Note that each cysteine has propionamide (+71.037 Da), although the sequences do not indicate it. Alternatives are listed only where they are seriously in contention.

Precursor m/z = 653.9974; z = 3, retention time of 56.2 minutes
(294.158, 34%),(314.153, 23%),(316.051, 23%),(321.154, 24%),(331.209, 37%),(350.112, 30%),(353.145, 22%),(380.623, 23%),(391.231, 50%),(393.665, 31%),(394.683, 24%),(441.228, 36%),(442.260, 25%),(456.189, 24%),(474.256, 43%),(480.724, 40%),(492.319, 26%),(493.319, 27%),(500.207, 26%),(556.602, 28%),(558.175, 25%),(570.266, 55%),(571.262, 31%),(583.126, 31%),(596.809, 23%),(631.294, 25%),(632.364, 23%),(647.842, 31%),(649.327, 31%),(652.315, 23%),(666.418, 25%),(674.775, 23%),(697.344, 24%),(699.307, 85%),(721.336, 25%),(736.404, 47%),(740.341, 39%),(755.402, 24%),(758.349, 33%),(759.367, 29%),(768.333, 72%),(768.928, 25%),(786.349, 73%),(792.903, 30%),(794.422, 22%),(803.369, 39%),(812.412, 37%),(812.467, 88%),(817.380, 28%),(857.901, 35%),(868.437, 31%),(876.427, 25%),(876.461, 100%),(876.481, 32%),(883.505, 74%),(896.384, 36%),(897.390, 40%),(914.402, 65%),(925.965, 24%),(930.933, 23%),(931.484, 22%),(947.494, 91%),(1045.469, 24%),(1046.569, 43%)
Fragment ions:
492.32: y4
736.40: y6 +PM[Oxidation]
876.46: y8 +GT[Dehydrated]
947.49: y9 +A
474.26: y9 2+
1046.57: y10 +V
294.16: b3 +GHV
441.23: b4 +F
570.27: b5 +E
699.31: b6 +E
786.35: b7 +S
914.40: b8 +Q
571.26: b11 2+ +VAG
857.90: b16 2+
812.47: y8-CH4SO
883.51: y9-CH4SO
768.33: b7-H2O
896.38: b8-H2O
897.39: b8-NH3
652.32: b13-H2O 2+
758.35: a7
Interpretation: GHVFEESQVAGT[Dehydrated]PM[Oxidation]FVVK [fair, 65%] / GHVFEESQVAGT[Dehydrated]P[Oxidation]MFVVK [speculative, 25%]
The peaks do not settle the modification site.
Source protein: Elongation factor 2 (EEF2, P13639); Location: 768-785; Protein's organism: Homo sapiens; Measured neutral mass: 1958.970 Da

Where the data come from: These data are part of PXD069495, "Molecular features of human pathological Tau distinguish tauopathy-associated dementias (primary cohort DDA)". Sample species: Homo sapiens. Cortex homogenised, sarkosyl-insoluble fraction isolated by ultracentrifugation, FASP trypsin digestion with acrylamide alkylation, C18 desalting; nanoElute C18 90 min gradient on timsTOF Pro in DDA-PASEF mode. Sample conditions: material: cerebral cortex; clinical group: Alzheimer disease; extract: sarkosyl-insoluble fraction. Cleavage enzyme: trypsin. Data were collected on timsTOF Pro.